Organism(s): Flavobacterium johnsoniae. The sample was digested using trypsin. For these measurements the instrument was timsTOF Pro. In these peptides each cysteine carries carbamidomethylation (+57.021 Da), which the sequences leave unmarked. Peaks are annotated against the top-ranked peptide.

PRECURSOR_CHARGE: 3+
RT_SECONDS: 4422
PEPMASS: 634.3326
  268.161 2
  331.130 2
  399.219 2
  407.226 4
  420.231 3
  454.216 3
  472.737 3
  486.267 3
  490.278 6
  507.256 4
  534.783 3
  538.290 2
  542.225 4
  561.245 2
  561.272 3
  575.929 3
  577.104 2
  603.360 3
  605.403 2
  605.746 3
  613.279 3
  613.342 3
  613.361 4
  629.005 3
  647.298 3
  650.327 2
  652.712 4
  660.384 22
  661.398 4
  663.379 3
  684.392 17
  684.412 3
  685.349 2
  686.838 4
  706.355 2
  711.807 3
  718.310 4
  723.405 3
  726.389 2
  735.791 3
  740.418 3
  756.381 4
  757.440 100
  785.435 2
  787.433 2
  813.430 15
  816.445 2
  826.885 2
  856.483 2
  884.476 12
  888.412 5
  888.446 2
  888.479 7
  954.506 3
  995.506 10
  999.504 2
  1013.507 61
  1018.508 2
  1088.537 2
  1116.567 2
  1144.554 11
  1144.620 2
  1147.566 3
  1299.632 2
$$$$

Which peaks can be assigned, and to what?
490.278 y4, 603.360 y5, 660.384 y6, 757.440 y7, 888.479 y8, 613.361 b5, 684.392 b6, 813.430 b7, 407.226 b7++, 884.476 b8, 1013.507 b9, 507.256 b9++, 1144.554 b10, 706.355 b13++, 740.418 y7-NH3, 999.504 y9-H2O, 995.506 b9-H2O, 785.435 a7

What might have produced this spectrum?
KEIELAEAEMPGLMALR
How sure: 99%

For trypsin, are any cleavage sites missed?
Missed cleavage count: 1; located after K1.

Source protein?
Adenosylhomocysteinase (ahcY, A5FJK3), residues 24 to 40.

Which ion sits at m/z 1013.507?
The peak at m/z 1013.507 is the ion b9, which here means the first 9 residues (KEIELAEAE), charge 1+.